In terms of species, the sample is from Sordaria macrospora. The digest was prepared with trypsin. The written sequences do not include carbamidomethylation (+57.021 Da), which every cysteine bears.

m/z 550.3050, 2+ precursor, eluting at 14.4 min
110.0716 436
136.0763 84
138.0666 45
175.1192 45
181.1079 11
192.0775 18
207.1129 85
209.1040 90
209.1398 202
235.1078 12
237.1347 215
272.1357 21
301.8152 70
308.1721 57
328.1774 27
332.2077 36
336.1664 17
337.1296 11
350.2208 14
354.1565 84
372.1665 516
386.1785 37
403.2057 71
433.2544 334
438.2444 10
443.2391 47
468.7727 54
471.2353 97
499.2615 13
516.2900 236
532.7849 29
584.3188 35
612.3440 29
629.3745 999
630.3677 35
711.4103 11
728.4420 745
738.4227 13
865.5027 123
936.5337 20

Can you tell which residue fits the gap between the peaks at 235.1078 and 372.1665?
The distance between the peaks is 137.0587, which fits the residue mass of histidine (H), 137.0589.

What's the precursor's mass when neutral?
By the relation M = (m/z − 1.00728) × 2, M is 1098.595 Da.

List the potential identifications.
YAHVLLNNR
P(correct): 99%

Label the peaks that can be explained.
110.0716 immonium H; 136.0763 immonium Y; 175.1192 y1; 181.1079 AH-CO internal; 207.1129 a2; 209.1040 AH internal; 209.1398 HV-CO internal; 235.1078 b2; 237.1347 HV internal; 272.1357 y2-NH3; 308.1721 AHV internal; 350.2208 HVL internal; 354.1565 b3-H2O; 372.1665 b3; 386.1785 y3-NH3; 403.2057 y3; 433.2544 y7²⁺; 443.2391 a4; 468.7727 y8²⁺; 471.2353 b4; 499.2615 y4-NH3; 516.2900 y4; 584.3188 b5; 612.3440 y5-NH3; 629.3745 y5; 711.4103 y6-NH3; 728.4420 y6; 865.5027 y7; 936.5337 y8

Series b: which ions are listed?
b2, b3, b4 and b5.

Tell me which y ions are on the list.
y1, y3, y4, y5, y6, y7 and y8.

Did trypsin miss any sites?
It has none.

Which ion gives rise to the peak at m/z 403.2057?
m/z 403.2057 = y3; the last 3 residues (NNR), charge 1+.